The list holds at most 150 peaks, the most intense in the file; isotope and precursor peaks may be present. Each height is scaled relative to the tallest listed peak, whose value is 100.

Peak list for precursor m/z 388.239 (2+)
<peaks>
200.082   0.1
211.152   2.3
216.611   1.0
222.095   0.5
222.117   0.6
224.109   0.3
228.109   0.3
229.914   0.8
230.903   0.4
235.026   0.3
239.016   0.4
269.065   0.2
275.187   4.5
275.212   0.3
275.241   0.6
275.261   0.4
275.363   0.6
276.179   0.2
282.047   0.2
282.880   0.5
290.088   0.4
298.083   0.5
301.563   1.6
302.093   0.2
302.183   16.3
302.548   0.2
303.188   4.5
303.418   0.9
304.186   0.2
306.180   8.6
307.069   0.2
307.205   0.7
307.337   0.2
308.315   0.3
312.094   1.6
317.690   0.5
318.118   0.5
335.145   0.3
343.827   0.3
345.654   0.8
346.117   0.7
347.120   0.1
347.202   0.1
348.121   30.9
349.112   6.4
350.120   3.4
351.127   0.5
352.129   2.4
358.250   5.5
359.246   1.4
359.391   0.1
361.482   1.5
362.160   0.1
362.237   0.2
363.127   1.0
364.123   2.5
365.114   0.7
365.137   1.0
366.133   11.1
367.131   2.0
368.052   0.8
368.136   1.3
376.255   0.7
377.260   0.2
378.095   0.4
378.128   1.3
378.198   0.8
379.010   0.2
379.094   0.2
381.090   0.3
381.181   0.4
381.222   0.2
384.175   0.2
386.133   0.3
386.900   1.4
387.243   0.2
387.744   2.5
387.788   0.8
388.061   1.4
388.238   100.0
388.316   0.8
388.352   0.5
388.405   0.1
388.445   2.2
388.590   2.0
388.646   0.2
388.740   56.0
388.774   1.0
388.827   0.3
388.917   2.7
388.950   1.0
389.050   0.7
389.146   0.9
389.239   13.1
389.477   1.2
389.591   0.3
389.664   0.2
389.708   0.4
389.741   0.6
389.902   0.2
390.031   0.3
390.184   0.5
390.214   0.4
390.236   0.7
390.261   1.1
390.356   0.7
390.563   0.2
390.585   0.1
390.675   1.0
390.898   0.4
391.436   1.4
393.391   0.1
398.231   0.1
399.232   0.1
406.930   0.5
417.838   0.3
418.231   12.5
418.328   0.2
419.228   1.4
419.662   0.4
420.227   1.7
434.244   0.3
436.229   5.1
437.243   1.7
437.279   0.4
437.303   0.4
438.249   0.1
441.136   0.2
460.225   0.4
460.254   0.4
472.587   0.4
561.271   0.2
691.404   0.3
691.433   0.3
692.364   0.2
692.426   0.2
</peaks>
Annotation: -
Ranking: unassigned

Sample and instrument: Conditions of this sample: treatment: dexamethasone + fluoxetine. Digestion was done with trypsin. Ions fragmented via CID.